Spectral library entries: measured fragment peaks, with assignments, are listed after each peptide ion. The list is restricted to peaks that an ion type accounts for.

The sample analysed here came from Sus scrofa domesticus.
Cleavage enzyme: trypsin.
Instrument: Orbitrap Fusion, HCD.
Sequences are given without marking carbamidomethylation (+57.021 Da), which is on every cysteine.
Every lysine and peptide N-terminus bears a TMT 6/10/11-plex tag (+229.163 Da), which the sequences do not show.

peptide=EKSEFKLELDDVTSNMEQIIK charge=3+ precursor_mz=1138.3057
230.170 76 intact tag
359.212 6 b1
376.276 75 y1
489.360 51 y2
602.443 22 y3
716.471 9 b2
718.939 24 b6++
730.503 20 y4
775.481 13 b7++
840.002 48 b8++
859.543 17 y5
896.542 12 b9++
932.547 10 b4
954.057 55 b10++
990.585 12 y6
1011.571 100 b11++
1061.105 12 b12++
1104.625 7 y7
1111.623 6 b13++
1132.301 15 parent-H2O+++
1191.659 11 y8
1212.165 16 b15++
1292.705 10 y9
1342.209 8 b17++
1406.231 6 b18++
Probability: 99%